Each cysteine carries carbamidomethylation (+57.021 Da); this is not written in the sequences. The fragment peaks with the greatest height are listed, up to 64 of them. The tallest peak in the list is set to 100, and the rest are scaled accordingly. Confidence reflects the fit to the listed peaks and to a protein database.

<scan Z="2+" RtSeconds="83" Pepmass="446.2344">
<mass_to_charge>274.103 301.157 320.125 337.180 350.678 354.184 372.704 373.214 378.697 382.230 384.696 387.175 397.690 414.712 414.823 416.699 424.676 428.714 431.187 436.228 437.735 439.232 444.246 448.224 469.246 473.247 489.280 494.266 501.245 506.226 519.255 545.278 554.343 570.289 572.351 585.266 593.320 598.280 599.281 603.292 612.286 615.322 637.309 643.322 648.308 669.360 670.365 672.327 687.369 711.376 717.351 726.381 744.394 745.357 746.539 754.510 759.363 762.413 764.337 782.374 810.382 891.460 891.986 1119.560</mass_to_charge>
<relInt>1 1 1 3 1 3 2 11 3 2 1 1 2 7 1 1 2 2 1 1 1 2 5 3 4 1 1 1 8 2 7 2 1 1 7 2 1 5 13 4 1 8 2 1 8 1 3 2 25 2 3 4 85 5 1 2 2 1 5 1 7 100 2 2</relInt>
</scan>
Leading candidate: FGDKAPEK (very high, 99%)
Calculated mass: 890.4498 Da; Mass error: +5.0 ppm; Matched intensity: 71%; Bonds covered: 6 of 7; Measured neutral mass: 890.454 Da; Stretches of unproven order: P6-E7
Peak annotations:
- 320.125: b3
- 372.704: y7++
- 373.214: y3
- 431.187: b4-NH3
- 444.246: y4
- 448.224: b4
- 501.245: b5-H2O
- 519.255: b5
- 554.343: y5-H2O
- 572.351: y5
- 599.281: b6-NH3
- 669.360: y6-H2O
- 687.369: y6
- 726.381: y7-H2O
- 744.394: y7
- 745.357: b7
- 891.460: precursor

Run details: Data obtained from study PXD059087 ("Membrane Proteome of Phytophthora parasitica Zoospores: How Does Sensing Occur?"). The sample under study is from Phytophthora nicotianae. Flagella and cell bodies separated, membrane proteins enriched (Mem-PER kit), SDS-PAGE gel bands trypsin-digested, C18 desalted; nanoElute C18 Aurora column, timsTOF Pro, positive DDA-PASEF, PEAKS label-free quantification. Experimental condition: material: zoospore flagella membrane fraction; time: zoospore stage; medium: V8 liquid medium, then 2% water agar for 7 days, zoospores released in water; extract: membrane-enriched (Mem-PER), SDS-PAGE gel band in-gel tryptic digest. The peptides result from digestion with trypsin. Run on timsTOF Pro.